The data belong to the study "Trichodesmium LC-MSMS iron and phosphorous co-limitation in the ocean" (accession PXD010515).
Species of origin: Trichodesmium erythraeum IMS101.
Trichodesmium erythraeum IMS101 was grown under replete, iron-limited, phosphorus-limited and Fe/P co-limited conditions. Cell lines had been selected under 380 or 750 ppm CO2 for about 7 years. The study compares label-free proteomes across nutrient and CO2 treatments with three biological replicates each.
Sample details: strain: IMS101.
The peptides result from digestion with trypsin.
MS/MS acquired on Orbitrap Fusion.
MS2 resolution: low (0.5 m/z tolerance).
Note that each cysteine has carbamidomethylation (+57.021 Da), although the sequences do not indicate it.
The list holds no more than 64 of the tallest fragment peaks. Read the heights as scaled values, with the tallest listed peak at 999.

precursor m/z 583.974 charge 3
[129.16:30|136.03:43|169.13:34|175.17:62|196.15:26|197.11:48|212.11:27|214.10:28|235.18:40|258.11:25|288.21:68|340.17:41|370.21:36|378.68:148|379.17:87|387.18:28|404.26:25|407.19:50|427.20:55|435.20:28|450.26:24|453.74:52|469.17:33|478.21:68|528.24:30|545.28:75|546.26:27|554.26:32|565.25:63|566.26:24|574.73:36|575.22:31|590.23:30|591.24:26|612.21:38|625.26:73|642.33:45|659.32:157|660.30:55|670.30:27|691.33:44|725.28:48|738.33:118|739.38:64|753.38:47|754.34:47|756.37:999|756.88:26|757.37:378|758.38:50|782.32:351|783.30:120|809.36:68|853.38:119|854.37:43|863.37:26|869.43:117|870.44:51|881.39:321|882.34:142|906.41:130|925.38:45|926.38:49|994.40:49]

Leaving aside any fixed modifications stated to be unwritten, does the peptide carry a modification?
No, none.

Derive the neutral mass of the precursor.
The value is 1748.900 Da, the product of (m/z − 1.00728) and 3.

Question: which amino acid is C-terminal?
Arginine [R].

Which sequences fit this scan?
GLVHASCGVLPNQELR (near certain, 99%)

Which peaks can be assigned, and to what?
756.37 (y6); 782.32 (b8); 881.39 (b9); 659.32 (y5); 378.68 (y6 2+); 882.34 (b9 iso1); 783.30 (b8 iso1); 853.38 (a9); 738.33 (y6-H2O); 869.43 (y7); 545.28 (y4); 478.21 (b5); 288.21 (y2); 565.25 (b6); 175.17 (y1); 660.30 (y5 iso1); 870.44 (y7 iso1); 407.19 (b4); 994.40 (b10); 725.28 (b7); 642.33 (y5-NH3); 528.24 (y4-NH3); 863.37 (b9-H2O); 566.26 (b6 iso1)